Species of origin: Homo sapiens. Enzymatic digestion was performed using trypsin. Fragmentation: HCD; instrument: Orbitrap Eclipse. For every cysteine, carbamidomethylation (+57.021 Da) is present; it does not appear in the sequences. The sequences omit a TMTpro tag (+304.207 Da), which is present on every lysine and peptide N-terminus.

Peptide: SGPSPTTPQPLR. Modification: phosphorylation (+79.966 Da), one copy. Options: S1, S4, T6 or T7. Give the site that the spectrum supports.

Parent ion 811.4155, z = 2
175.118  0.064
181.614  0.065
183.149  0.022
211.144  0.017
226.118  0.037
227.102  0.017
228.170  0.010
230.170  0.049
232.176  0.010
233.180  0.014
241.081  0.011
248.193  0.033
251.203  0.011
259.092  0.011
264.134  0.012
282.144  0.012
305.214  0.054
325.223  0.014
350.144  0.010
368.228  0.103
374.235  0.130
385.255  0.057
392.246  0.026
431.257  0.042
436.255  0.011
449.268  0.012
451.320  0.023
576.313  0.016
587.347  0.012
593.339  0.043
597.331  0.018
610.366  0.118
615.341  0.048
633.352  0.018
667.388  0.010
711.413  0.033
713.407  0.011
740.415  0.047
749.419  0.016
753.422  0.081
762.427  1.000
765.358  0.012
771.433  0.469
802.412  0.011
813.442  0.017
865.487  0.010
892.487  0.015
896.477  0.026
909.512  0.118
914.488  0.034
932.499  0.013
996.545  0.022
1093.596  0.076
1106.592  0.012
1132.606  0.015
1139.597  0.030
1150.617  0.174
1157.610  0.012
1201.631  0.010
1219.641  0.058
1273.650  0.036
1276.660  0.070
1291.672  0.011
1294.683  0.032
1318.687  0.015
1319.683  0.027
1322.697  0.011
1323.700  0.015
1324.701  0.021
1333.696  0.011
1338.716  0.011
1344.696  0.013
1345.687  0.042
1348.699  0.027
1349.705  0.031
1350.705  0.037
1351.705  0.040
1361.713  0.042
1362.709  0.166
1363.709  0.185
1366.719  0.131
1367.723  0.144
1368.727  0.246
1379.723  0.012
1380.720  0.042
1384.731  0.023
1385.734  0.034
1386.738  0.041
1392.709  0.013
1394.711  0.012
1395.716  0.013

The modification must be on S1, not on S4, to fit y9 at 996.545, y10 at 1093.596 and y11 at 1150.617. Checked against y8 at 909.512, y10 at 1093.596 and y11 at 1150.617: S1 fits, no fit for T6. ion(s): y8 at 909.512, y10 at 1093.596 and y11 at 1150.617 | fits: S1 | does not fit: T7. The modification is assigned to S1: S(+79.97)GPSPTTPQPLR.

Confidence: 0.99
Ions assigned: y1 at 175.118, int. PL-CO at 183.149, int. PL at 211.144, int. PQ at 226.118, int. PSP-H2O at 264.134, int. PSP at 282.144, intact tag at 305.214, y3-NH3 at 368.228, y3 at 385.255, b2-H3PO4 at 431.257, int. PQPL at 436.255, y5-NH3 at 593.339, y5 at 610.366, b4-H3PO4 at 615.341, y6 at 711.413, parent-H3PO4^2 at 762.427, parent-H2O^2 at 802.412, b6-H3PO4 at 813.442, y8-NH3 at 892.487, y8 at 909.512, b7-H3PO4 at 914.488, y9 at 996.545, y10 at 1093.596, y11-H2O at 1132.606, b9-H3PO4 at 1139.597, y11 at 1150.617